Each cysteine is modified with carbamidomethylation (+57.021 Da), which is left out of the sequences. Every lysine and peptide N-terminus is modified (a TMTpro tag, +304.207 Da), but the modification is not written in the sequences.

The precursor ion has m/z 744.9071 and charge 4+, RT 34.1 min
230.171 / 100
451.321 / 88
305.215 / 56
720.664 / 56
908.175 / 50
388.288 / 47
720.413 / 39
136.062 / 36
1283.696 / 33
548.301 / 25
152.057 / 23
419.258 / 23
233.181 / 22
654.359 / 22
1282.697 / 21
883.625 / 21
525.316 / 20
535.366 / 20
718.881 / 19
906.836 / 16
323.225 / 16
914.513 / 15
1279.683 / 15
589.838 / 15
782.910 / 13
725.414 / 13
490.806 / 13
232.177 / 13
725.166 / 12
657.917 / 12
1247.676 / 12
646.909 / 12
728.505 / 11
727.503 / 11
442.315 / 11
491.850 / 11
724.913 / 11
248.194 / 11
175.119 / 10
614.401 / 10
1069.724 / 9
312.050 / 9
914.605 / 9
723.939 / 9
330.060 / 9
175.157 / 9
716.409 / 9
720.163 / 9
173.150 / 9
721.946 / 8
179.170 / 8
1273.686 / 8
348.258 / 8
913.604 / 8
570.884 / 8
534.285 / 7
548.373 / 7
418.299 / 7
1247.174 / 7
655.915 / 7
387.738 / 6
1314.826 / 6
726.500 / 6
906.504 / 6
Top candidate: NEKS[Phospho]EEEQSSASVKK
Match probability: 99%
Theoretical neutral mass: 2975.5959 Da | Error: +1.1 ppm | Intensity explained: 45% | Backbone bonds with an ion: 11 of 14 | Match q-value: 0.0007 | Taxon: Mus musculus | Measured neutral mass: 2975.599 Da
Peak assignments: 451.321 [y1 +K], 883.625 [y2 +K], 442.315 [y2²⁺], 491.850 [y3²⁺ +V], 1069.724 [y4 +S], 535.366 [y4²⁺], 570.884 [y5²⁺ +A], 614.401 [y6²⁺ +S], 1314.826 [y7 +S], 657.917 [y7²⁺], 721.946 [y8²⁺ +Q], 1279.683 [y14²⁺], 419.258 [b1 +N], 548.301 [b2 +E], 490.806 [b3²⁺ +K], 906.504 [y11-H2O²⁺], 525.316 [b4-H3PO4²⁺], 589.838 [b5-H3PO4²⁺], 654.359 [b6-H3PO4²⁺], 718.881 [b7-H3PO4²⁺], 782.910 [b8-H3PO4²⁺], 720.413 [parent-H3PO4⁴⁺], 305.215 [cleaved tag], 720.664 [parent-H3PO4⁴⁺ 13C]

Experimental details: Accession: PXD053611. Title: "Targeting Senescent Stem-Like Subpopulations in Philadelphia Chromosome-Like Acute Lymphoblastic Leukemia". Biological source: Mus musculus. Recorded for this sample: run type: fraction series; material: leukemia cells from xenograft; health: CRLF2-rearranged Ph-like B-cell acute lymphoblastic leukemia; treatment: ruxolitinib in vivo; extract: TiO2 phosphopeptide enrichment; mixed channels: ruxolitinib 0, 3, 7, 28, 56 days in two xenograft models; fraction: 3. Digestion of the proteins employed trypsin. MS2 spectra: HCD, acquired on Q Exactive HF.